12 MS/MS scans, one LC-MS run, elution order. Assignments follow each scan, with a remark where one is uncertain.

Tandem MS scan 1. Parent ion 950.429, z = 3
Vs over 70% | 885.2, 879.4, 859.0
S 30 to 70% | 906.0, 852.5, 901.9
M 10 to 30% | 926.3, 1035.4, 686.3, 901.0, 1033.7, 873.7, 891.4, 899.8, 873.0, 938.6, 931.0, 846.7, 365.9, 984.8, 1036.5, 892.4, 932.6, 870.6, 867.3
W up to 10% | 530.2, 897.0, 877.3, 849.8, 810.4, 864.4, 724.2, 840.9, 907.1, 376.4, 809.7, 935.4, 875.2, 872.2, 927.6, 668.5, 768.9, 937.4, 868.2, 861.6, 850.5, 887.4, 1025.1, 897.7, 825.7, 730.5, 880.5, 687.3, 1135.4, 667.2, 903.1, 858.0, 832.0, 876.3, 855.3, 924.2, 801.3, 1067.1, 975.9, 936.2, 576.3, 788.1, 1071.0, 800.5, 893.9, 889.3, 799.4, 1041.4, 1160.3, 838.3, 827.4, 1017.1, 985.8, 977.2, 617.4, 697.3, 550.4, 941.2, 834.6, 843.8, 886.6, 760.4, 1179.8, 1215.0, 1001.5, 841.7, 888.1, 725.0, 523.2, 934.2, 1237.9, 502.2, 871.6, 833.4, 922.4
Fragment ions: 376.4 (y1) | 730.5 (y4) | 365.9 (y4++) | 932.6 (y6) | 810.4 (y13++) | 859.0 (y14++) | 1033.7 (y17++) | 530.2 (b3) | 617.4 (b4) | 686.3 (b5-H3PO4) | 1035.4 (b8-H3PO4) | 984.8 (y17-H3PO4++ or y16++) | 687.3 (b5-H3PO4 13C) | 1036.5 (b8-H3PO4 13C)
Proposed peptides: {"[TMT6plex]-SNVSS[Phospho]PAT[Phospho]PTASSSSS[Phospho]TTPTRK[TMT6plex]": "speculative, 25%", "[TMT6plex]-SNVSS[Phospho]PAT[Phospho]PTAS[Phospho]SSSSTTPTRK[TMT6plex]": "speculative, 10%", "[TMT6plex]-SNVSS[Phospho]PAT[Phospho]PTASSS[Phospho]SSTTPTRK[TMT6plex]": "speculative, 10%", "[TMT6plex]-SNVSS[Phospho]PAT[Phospho]PTASS[Phospho]SSSTTPTRK[TMT6plex]": "speculative, 10%"}

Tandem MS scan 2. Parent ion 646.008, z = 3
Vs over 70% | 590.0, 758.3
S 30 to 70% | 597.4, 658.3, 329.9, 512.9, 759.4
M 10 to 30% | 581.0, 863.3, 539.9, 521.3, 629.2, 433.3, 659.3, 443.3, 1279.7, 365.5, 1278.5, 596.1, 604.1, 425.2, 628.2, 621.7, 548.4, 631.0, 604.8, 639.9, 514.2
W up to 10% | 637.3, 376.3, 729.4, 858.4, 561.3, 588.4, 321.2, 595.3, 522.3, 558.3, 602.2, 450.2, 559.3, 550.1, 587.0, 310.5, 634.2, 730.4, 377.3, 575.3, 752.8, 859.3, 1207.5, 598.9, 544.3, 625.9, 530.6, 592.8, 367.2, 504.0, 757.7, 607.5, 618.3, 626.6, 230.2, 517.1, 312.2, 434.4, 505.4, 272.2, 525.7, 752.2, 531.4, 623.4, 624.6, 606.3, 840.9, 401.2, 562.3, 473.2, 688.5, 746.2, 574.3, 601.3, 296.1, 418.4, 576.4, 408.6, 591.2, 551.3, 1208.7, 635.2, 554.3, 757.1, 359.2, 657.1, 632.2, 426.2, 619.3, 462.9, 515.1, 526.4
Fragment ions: nothing assigned
Proposed peptides: none found

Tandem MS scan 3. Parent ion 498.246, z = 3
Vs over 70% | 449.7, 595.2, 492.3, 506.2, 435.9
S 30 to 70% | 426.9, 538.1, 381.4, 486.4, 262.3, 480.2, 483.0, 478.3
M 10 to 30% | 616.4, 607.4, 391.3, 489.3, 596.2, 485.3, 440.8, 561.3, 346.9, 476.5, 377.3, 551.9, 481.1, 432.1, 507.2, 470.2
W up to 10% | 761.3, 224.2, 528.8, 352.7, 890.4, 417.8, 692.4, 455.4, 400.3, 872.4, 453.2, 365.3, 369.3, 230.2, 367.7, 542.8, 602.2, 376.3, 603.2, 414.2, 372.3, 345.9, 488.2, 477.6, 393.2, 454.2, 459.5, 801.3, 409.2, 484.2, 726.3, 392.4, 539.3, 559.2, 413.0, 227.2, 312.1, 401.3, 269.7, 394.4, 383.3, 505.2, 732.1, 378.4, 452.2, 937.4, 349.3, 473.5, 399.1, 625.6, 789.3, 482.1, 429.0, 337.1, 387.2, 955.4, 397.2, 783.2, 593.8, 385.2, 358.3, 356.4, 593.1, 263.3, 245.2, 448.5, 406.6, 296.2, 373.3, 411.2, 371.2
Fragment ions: 262.3 (y2) | 391.3 (y3) | 538.1 (y4) | 595.2 (y5) | 692.4 (y6) | 346.9 (y6++) | 761.3 (y7) | 381.4 (y7++) | 890.4 (y8) | 377.3 (b1) | 506.2 (b2) | 449.7 (b6++) | 551.9 (b8++) | 616.4 (b9++) | 485.3 (y9-H2O++) | 440.8 (b6-H2O++) | 607.4 (b9-H2O++) | 478.3 (a2 or b7++) | 492.3 (parent-H2O+++) | 378.4 (b1 13C) | 392.4 (y3 13C) | 507.2 (b2 13C) | 596.2 (y5 13C)
Proposed peptides: {"[TMT6plex]-FEPES[Dehydrated]PGFESR": "good, 90%"}
Bond coverage: 9 of 10
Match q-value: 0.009
Order not shown by the fragments: S10-R11

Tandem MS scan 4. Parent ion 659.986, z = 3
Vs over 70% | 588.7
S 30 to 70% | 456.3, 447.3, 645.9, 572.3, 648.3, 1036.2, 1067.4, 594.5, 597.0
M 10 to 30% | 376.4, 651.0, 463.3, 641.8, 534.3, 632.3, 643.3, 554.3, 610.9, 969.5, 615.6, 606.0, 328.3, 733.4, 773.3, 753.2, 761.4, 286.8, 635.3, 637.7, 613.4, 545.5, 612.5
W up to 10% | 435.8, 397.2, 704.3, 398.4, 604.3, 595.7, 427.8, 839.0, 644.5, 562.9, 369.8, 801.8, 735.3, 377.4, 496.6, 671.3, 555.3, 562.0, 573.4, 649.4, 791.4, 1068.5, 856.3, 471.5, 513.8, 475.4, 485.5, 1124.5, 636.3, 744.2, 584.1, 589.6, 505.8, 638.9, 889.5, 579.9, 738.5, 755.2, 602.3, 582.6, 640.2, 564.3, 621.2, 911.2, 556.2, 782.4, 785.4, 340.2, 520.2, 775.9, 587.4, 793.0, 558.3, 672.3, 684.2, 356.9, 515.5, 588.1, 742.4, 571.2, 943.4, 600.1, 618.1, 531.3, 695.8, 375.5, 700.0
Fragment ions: 376.4 (y1) | 475.4 (y2) | 572.3 (y3) | 286.8 (y3++) | 427.8 (y5++) | 456.3 (y6++) | 637.7 (y9++) | 791.4 (y12++) | 397.2 (b1) | 704.3 (b4) | 1067.4 (b7) | 534.3 (b7++) | 1124.5 (b8) | 613.4 (b9++) | 328.3 (y4-H3PO4++) | 447.3 (y6-H2O++) | 545.5 (y8-H2O++) | 588.7 (y9-H3PO4++) | 773.3 (b5-H3PO4) | 435.8 (b6-H3PO4++) | 969.5 (b7-H3PO4) | 604.3 (b9-H2O++) | 554.3 (y8++ or y3-H2O) | 753.2 (y4 or b12-H3PO4++) | 377.4 (y1 13C) | 573.4 (y3 13C) | 1068.5 (b7 13C)
Proposed peptides: {"[TMT6plex]-S[Phospho]PPLS[Phospho]PVGTT[Phospho]PVK[TMT6plex]": "firm, 98%"}
Bond coverage: 8 of 12
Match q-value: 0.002
Order not shown by the fragments: P2-L4, S5-V7

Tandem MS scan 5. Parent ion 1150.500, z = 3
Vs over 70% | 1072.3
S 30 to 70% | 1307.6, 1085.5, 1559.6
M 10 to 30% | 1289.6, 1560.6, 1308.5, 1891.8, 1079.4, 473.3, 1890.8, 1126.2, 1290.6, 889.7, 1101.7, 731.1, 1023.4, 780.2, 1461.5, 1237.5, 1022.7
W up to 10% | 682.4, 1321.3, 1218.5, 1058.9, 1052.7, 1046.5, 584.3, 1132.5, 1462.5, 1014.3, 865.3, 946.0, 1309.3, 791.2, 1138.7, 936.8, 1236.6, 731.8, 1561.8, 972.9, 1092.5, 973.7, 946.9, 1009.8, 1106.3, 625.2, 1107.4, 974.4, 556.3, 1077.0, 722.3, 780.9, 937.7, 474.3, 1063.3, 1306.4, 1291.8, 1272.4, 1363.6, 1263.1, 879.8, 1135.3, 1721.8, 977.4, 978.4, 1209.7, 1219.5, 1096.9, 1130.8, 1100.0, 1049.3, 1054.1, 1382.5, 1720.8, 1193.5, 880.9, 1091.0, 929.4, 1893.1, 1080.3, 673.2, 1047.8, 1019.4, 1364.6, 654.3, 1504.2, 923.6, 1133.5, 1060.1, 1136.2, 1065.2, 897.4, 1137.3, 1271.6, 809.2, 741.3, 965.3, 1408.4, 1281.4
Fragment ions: 473.3 (y2) | 654.3 (y3) | 741.3 (y4) | 1281.4 (y8) | 1559.6 (y10) | 780.2 (y10++) | 929.4 (y13++) | 972.9 (y14++) | 1023.4 (y15++) | 1072.3 (y16++) | 1193.5 (y19++) | 1321.3 (y22++) | 809.2 (b5) | 977.4 (b7) | 1236.6 (b10) | 1307.6 (b11) | 1720.8 (b15) | 889.7 (b16++) | 1890.8 (b17) | 1085.5 (b19++) | 556.3 (y3-H3PO4) | 1461.5 (y10-H3PO4) | 1058.9 (y17-H3PO4++) | 1046.5 (b8-H2O) | 1138.7 (b10-H3PO4) | 1218.5 (b10-H2O) | 1209.7 (b11-H3PO4) | 1289.6 (b11-H2O) | 474.3 (y2 13C) | 1219.5 (b10-H2O 13C) | 1308.5 (b11 13C) | 1560.6 (y10 13C) | 1721.8 (b15 13C) | 1891.8 (b17 13C)
Proposed peptides: {"[TMT6plex]-TLS[Phospho]PTPASATAPTSQGIPT[Phospho]S[Phospho]DEEST[Phospho]PK[TMT6plex]": "speculative, 35%", "[TMT6plex]-TLS[Phospho]PTPASATAPTSQGIPT[Phospho]SDEES[Phospho]T[Phospho]PK[TMT6plex]": "speculative, 30%", "[TMT6plex]-TLS[Phospho]PTPASATAPTSQGIPTS[Phospho]DEES[Phospho]T[Phospho]PK[TMT6plex]": "speculative, 20%", "[TMT6plex]-TLSPT[Phospho]PASATAPTSQGIPT[Phospho]S[Phospho]DEEST[Phospho]PK[TMT6plex]": "speculative, 5%"}

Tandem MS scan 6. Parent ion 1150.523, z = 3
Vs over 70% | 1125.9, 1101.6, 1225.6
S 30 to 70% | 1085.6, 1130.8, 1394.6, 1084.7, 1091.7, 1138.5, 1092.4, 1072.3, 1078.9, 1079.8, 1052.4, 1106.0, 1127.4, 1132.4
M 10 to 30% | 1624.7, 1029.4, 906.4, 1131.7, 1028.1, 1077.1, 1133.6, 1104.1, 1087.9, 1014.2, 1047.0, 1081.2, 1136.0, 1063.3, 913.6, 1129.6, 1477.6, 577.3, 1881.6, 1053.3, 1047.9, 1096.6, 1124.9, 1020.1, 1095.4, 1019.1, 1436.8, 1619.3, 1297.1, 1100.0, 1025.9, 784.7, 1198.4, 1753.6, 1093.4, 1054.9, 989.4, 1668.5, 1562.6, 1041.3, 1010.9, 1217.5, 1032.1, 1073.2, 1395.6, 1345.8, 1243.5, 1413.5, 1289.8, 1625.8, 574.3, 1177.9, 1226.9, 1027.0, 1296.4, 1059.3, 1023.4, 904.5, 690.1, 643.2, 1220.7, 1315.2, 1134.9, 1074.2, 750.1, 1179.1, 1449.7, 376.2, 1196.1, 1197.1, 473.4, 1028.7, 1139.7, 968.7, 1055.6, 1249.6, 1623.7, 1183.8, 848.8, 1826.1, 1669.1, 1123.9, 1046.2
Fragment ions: 376.2 (y1) | 577.3 (y3) | 906.4 (y6) | 1225.6 (y9) | 1826.1 (y15) | 913.6 (y15++) | 1023.4 (b8) | 1394.6 (b11) | 1624.7 (b13) | 1753.6 (b14) | 1881.6 (b15) | 1477.6 (b12-H2O) | 989.4 (b16-H2O++) | 1104.1 (b19-H2O++) | 1028.7 (y17++ or b18-H3PO4++) | 1395.6 (b11 13C) | 1625.8 (b13 13C)
Proposed peptides: {"[TMT6plex]-GES[Phospho]ASPANEEITEEQNGTAN[Deamidated]GFSEINSK[TMT6plex]": "fair, 80%", "[TMT6plex]-GESAS[Phospho]PANEEITEEQNGTANGFSEINSK[TMT6plex] selected as M+1": "speculative, 10%"}

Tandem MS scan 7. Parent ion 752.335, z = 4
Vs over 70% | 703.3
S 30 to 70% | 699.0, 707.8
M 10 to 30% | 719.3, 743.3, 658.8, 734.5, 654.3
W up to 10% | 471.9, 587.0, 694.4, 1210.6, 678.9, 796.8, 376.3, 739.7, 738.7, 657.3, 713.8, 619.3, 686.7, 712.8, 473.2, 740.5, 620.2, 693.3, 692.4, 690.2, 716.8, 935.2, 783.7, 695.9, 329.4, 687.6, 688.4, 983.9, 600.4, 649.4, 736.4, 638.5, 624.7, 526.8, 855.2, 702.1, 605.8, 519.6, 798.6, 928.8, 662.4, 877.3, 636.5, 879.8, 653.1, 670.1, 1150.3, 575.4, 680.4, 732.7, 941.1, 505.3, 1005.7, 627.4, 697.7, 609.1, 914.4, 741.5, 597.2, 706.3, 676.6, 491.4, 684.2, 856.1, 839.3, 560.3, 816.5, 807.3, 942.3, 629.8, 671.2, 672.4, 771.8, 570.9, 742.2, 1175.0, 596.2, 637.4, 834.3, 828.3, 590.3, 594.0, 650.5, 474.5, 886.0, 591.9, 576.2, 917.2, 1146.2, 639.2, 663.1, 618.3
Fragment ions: 376.3 (y1) | 619.3 (y3) | 471.9 (y6++) | 707.8 (y10++) | 658.8 (y10-H3PO4++) | 627.4 (b5-H3PO4) | 796.8 (b13++ or b14-H3PO4++)
Proposed peptides: {"[TMT6plex]-AEAGS[Phospho]PTGGLFNT[Phospho]PPPT[Phospho]PPEQDK[TMT6plex]": "fair, 65%", "[TMT6plex]-AEAGSPT[Phospho]GGLFNT[Phospho]PPPT[Phospho]PPEQDK[TMT6plex]": "speculative, 15%"}

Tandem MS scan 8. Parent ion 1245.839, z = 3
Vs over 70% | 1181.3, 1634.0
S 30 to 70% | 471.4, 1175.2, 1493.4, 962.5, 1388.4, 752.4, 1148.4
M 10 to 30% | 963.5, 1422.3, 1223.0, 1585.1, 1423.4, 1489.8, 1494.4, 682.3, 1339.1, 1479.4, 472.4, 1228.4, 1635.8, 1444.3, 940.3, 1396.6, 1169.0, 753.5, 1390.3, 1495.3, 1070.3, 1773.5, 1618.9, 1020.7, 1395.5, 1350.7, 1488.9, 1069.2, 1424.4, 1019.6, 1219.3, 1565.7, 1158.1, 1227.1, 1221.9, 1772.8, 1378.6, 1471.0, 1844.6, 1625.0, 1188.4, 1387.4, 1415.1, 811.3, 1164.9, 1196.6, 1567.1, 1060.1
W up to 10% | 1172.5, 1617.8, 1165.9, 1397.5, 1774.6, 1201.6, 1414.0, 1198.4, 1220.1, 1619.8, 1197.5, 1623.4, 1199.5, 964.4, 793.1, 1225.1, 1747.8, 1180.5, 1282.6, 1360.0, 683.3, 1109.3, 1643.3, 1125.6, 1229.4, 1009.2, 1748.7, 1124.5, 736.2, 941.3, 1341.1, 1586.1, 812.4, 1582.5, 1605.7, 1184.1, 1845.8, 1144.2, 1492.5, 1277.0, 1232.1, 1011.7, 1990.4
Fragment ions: 682.3 (y6) | 811.3 (y7) | 940.3 (y8) | 1069.2 (y9) | 1198.4 (y10) | 1422.3 (y12) | 1493.4 (y13) | 1060.1 (y18++) | 1124.5 (y19++) | 1387.4 (y25++) | 1444.3 (y26++) | 1492.5 (y27++) | 471.4 (b2) | 752.4 (b5) | 962.5 (b7) | 1019.6 (b8) | 1488.9 (b13) | 1617.8 (b14) | 1181.3 (y10-NH3) | 1395.5 (y13-H3PO4) | 1378.6 (y25-H2O++) | 1148.4 (b20-H2O++) | 1232.1 (b21-H2O++) | 1414.0 (b25-H3PO4++) | 472.4 (b2 13C) | 683.3 (y6 13C) | 753.5 (b5 13C) | 812.4 (y7 13C) | 941.3 (y8 13C) | 963.5 (b7 13C) | 1423.4 (y12 13C) | 1494.4 (y13 13C)
Proposed peptides: {"[TMT6plex]-LQPPSPLGPEGSVEES[Phospho]EAEAS[Phospho]GEEEEGDGT[Phospho]PR": "fair, 75%"}

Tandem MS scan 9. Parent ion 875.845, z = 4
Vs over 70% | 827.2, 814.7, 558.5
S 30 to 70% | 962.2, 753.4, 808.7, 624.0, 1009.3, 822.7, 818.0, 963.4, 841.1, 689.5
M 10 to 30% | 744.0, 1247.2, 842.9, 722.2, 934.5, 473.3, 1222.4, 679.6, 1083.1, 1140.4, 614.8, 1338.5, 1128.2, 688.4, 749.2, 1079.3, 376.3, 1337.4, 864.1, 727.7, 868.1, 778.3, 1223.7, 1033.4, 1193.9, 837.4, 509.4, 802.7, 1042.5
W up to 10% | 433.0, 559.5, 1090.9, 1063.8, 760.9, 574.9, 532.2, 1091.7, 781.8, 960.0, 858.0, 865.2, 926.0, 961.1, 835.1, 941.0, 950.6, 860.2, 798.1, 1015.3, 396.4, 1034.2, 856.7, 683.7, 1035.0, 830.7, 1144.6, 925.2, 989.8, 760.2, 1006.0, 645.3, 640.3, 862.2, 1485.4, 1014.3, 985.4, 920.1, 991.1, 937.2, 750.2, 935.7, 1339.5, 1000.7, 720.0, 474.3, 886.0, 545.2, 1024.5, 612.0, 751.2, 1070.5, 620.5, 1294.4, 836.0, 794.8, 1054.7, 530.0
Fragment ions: 376.3 (y1) | 473.3 (y2) | 558.5 (y7++) | 624.0 (y8++) | 688.4 (y9++) | 868.1 (y12++) | 1009.3 (y14++) | 722.2 (y15+++) | 1140.4 (y16++) | 814.7 (y17+++) | 962.2 (b6) | 1222.4 (b8) | 1337.4 (b9) | 934.5 (b13++) | 1063.8 (b15++) | 1128.2 (b16++) | 509.4 (y7-H3PO4++) | 574.9 (y8-H3PO4++) | 960.0 (y14-H3PO4++) | 1033.4 (y15-H3PO4++) | 689.5 (y15-H3PO4+++) | 1090.9 (y16-H3PO4++) | 749.2 (b5-H3PO4) | 1014.3 (b15-H3PO4++) | 1079.3 (b16-H3PO4++) | 474.3 (y2 13C) | 750.2 (b5-H3PO4 13C) | 963.4 (b6 13C)
Proposed peptides: {"[TMT6plex]-DGDS[Phospho]YDPYDFS[Phospho]DTEEEMPQVHT[Phospho]PK[TMT6plex]": "fair, 70%", "[TMT6plex]-DGDS[Phospho]YDPYDFSDT[Phospho]EEEMPQVHT[Phospho]PK[TMT6plex]": "speculative, 25%"}

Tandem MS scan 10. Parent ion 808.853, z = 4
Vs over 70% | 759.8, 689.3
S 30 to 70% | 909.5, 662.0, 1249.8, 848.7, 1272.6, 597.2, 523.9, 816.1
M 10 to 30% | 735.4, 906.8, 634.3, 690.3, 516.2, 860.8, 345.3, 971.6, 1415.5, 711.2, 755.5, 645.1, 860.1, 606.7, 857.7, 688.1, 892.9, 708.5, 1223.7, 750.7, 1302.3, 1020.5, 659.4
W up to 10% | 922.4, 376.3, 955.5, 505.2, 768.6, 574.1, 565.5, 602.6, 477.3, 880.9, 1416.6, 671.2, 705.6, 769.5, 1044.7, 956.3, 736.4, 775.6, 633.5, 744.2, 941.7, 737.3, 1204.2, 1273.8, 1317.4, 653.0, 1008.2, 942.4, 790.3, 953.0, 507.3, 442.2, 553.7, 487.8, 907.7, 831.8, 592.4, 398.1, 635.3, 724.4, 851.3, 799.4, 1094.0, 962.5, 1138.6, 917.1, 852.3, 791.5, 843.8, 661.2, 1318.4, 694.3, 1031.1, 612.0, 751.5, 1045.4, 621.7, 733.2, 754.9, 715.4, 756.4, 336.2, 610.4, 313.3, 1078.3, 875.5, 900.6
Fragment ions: 376.3 (y1) | 477.3 (y2) | 592.4 (y3) | 689.3 (y4) | 345.3 (y4++) | 523.9 (y5++) | 662.0 (y7++) | 909.5 (y12++) | 606.7 (y12+++) | 724.4 (b4) | 1302.3 (b8) | 1415.5 (b9) | 708.5 (b9++) | 848.7 (b12++) | 1272.6 (b17++) | 860.8 (y12-H3PO4++) | 917.1 (y13-H3PO4++) | 922.4 (b6-H3PO4) | 1317.4 (b9-H3PO4) | 659.4 (b9-H3PO4++) | 688.1 (b10-H3PO4++) | 857.7 (b13-H3PO4++) | 971.6 (b15-H3PO4++) | 1223.7 (b17-H3PO4++) | 906.8 (b14-H3PO4++ or b13++) | 1020.5 (b15++ or b6) | 690.3 (y4 13C) | 1318.4 (b9-H3PO4 13C) | 1416.6 (b9 13C)
Proposed peptides: {"[TMT6plex]-VIS[Phospho]DS[Phospho]ES[Phospho]DIGGS[Phospho]DVEFK[TMT6plex]PDTK[TMT6plex]": "good, 95%"}
Bond coverage: 10 of 20
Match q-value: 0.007
Order not shown by the fragments: V1-D4, S5-D8, G10-S12, D13-V14, E15-F16

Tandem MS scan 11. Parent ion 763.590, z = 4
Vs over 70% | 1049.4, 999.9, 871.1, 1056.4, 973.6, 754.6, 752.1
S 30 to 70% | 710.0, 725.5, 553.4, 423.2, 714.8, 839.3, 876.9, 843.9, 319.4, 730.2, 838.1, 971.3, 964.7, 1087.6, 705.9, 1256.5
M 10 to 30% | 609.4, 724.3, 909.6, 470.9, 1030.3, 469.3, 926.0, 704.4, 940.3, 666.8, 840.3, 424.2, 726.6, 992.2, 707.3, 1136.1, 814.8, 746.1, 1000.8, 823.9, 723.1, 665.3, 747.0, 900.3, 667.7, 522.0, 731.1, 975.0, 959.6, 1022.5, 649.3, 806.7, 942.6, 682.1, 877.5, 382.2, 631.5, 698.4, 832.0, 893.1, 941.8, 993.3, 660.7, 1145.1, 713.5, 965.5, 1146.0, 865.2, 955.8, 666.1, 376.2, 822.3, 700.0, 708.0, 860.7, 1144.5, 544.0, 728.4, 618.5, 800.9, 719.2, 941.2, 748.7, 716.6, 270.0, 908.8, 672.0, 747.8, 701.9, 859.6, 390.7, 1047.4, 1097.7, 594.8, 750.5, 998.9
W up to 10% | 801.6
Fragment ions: 423.2 (y3) | 609.4 (y5) | 724.3 (y6) | 839.3 (y7) | 940.3 (y8) | 908.8 (y15++) | 973.6 (y16++) | 1144.5 (y19++) | 999.9 (b15++) | 1056.4 (b16++) | 469.3 (b3-H3PO4) | 665.3 (b5-H3PO4) | 893.1 (b14-H3PO4++) | 382.2 (b2-H2O or b5++) | 424.2 (y3 13C) | 840.3 (y7 13C) | 941.2 (y8 13C)
Proposed peptides: {"[TMT6plex]-LGS[Phospho]PVDNLEDM[Oxidation]DRDDLTDDSVFTR selected as M+1": "fair, 70%", "[TMT6plex]-LGS[Phospho]PVDN[Deamidated]LEDM[Oxidation]DRDDLTDDSVFTR": "speculative, 30%"}

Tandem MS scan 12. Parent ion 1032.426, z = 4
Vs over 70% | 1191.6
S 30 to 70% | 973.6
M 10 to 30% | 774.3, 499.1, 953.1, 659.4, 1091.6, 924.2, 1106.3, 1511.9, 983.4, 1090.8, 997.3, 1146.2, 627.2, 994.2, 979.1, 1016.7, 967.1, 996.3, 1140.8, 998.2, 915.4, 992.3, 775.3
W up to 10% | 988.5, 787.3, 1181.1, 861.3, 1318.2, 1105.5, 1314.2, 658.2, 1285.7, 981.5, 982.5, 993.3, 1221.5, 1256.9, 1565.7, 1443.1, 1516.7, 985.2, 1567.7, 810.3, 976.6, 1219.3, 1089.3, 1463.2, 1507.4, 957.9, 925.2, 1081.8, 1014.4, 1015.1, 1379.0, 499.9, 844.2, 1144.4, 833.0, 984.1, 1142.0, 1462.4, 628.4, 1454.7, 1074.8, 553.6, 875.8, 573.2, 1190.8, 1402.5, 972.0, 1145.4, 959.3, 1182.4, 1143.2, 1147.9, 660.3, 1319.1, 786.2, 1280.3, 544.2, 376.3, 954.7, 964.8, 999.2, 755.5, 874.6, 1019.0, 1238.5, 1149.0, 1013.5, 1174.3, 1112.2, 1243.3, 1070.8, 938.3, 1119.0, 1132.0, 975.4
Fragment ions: 544.2 (y5) | 659.4 (y6) | 787.3 (y7) | 997.3 (y9) | 499.1 (y9++) | 1144.4 (y10) | 1402.5 (y12) | 1565.7 (y13) | 953.1 (y16++) | 1140.8 (y19++) | 1567.7 (y26++) | 627.2 (b4) | 774.3 (b5) | 861.3 (b6) | 992.3 (b7) | 1105.5 (b8) | 973.6 (b15++) | 1191.6 (a9) | 1090.8 (y18++ or b18-H3PO4++) | 628.4 (b4 13C) | 660.3 (y6 13C) | 775.3 (b5 13C) | 993.3 (b7 13C) | 998.2 (y9 13C) | 1145.4 (y10 13C)
Proposed peptides: {"[TMT6plex]-DNPAFSMLNDS[Phospho]DDDVIYGS[Phospho]DYEEM[Oxidation]PLQN[Deamidated]GQAIR selected as M+1": "good, 85%"}
Bond coverage: 15 of 32
Order not shown by the fragments: D1-A4, N9-D14, I16-Y17, G18-D20, P25-L26, G29-R33

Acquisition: Source species: Homo sapiens. Recorded for this sample: strain: HEK293T; material: cells; extract: phosphopeptide enrichment (Fe-NTA); fraction: 3. The digestion used trypsin. Which instrument and fragmentation? Orbitrap Fusion Lumos and CID. MS2 resolution: low (0.5 m/z tolerance).